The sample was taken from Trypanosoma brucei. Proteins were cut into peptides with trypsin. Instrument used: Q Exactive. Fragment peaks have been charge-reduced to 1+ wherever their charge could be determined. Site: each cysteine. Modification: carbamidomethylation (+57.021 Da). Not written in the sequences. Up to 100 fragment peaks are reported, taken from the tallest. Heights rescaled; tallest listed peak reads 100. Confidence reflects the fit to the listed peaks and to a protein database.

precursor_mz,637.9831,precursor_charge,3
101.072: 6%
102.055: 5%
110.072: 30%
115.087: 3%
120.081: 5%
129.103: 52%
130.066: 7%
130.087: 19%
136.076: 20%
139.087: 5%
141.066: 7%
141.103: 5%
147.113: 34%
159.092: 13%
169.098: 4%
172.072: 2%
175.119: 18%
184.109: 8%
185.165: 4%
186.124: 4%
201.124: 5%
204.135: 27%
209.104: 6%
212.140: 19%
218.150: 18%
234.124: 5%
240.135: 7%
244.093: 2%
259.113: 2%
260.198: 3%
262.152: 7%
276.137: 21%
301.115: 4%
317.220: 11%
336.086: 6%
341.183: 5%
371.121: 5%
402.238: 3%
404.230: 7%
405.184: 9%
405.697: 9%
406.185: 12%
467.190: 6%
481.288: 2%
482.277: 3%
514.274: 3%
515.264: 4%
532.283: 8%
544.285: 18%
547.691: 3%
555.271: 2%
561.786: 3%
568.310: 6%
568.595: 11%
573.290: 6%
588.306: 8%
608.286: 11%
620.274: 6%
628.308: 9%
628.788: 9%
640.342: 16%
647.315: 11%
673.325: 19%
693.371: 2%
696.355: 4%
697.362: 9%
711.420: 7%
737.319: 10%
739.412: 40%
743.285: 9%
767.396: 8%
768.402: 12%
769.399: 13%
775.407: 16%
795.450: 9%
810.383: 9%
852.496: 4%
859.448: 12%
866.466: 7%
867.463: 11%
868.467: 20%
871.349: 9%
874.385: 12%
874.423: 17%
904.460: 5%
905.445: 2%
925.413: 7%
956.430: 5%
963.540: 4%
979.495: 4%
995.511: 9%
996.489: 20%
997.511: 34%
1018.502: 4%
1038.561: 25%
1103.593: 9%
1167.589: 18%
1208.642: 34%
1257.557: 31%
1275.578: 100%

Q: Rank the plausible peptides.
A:
* LRDSPAVIADHESAQM[Oxidation]R, almost certain

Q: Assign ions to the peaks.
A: 739.412 is b7, 110.072 is immonium H, 1038.561 is b10, 673.325 is y6-CH4SO, 544.285 is y5-CH4SO, 175.119 is y1, 640.342 is b6, 874.385 is y7, 608.286 is y5, 737.319 is y6, 810.383 is y7-CH4SO, 184.109 is b3-H2O²⁺, 925.413 is y8-CH4SO, 711.420 is a7, 101.072 is immonium Q, 102.055 is immonium E, 852.496 is b8, 696.355 is b13²⁺

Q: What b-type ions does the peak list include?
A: b6, b7, b8, b10 and b13.

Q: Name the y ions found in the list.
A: y1, y5, y6 and y7.

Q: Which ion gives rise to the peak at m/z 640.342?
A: Ion b6 is the peak at m/z 640.342: the first 6 residues (LRDSPA), charge 1+.